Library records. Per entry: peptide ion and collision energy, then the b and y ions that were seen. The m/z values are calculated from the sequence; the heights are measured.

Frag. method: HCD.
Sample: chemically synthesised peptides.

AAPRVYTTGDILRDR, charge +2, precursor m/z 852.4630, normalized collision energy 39
143.081[6.0] <b2>
175.119[100.0] <y1>
240.134[2.3] <b3>
290.146[14.6] <y2>
396.235[26.2] <b4>
495.304[3.7] <b5>
516.759[1.7] <b10(2+)>
658.367[5.1] <b6>
672.415[7.0] <y5>
707.894[13.9] <b13(2+)>
759.415[2.3] <b7>
765.407[41.5] <b14(2+)>
844.464[14.9] <y7>
917.484[3.3] <b9>
1032.511[87.5] <b10>
1145.595[8.7] <b11>
1258.679[6.0] <b12>
1308.691[2.3] <y11>
1414.780[3.1] <b13>
1529.807[2.3] <b14>

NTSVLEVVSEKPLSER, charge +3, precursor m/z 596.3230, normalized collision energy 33
175.119[32.7] <y1>
216.098[64.6] <b2>
303.130[10.7] <b3>
391.194[21.1] <y3>
473.254[23.2] <y8(2+)>
504.278[16.6] <y4>
515.282[28.9] <b5>
522.788[25.0] <y9(2+)>
572.322[29.9] <y10(2+)>
601.330[75.9] <y5>
636.843[43.0] <y11(2+)>
642.346[9.6] <b12(2+)>
693.385[98.9] <y12(2+)>
729.425[32.1] <y6>
742.920[42.6] <y13(2+)>
786.436[100.0] <y14(2+)>
842.462[20.3] <b8>
858.468[16.0] <y7>
945.500[70.0] <y8>
1044.568[44.4] <y9>
1143.637[24.2] <y10>

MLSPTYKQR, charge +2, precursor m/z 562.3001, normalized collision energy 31
175.119[30.2] <y1>
245.132[41.7] <b2>
332.164[12.7] <b3>
396.722[71.3] <y6(2+)>
440.238[79.0] <y7(2+)>
496.780[7.9] <y8(2+)>
594.336[12.7] <y4>
695.383[13.3] <y5>
792.436[92.6] <y6>
821.423[7.5] <b7>
879.468[100.0] <y7>

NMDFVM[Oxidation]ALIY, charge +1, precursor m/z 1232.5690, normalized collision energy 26
246.091[3.6] <b2>
361.118[6.4] <b3>
508.186[14.6] <b4>
607.254[15.1] <b5>
626.322[8.7] <y5>
725.390[2.2] <y6>
754.290[21.0] <b6>
825.327[53.6] <b7>
938.411[100.0] <b8>
987.486[15.5] <y8>
1051.495[49.2] <b9>